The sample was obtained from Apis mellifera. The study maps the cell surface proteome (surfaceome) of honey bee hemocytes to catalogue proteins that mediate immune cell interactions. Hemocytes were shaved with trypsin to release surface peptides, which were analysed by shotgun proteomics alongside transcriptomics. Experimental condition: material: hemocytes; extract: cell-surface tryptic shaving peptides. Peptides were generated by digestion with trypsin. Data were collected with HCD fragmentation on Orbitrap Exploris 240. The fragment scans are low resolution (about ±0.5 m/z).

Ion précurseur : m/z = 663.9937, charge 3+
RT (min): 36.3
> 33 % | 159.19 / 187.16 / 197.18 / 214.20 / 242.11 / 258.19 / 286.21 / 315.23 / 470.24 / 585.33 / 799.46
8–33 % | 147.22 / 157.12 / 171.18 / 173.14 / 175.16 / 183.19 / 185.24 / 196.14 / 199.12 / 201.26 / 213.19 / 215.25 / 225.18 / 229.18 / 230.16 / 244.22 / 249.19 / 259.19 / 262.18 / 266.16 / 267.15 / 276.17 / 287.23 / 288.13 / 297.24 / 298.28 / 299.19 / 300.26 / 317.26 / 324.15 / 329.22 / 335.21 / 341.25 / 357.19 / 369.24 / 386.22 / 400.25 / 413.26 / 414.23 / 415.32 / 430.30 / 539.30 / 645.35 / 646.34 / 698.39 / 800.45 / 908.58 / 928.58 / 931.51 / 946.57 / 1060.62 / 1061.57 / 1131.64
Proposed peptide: VWQLGSSTANFTLDGHEK (confidence 0.99)
Chemical formula: C88H132N24O29
Theoretical neutral mass: 1988.9592 Da
Mass error: +0.0 ppm
Protein: Coatomer subunit beta' (LOC409990, A0A7M7GEC3)
Position in protein: 169-186
Order not fixed by the main ion series: V1-W2, L4-T8
Explained peaks:
- y_1, 147.22
- y_2, 276.17
- y_3, 413.26
- y_4, 470.24
- y_5, 585.33
- y_6, 698.39
- y_7, 799.46
- y_7 2+, 400.25
- y_8, 946.57
- y_9, 1060.62
- y_10, 1131.64
- b_2, 286.21
- b_3, 414.23
- a_2, 258.19
- a_3, 386.22
- imm(W), 159.19
- y_7 iso1, 800.45
- y_9 iso1, 1061.57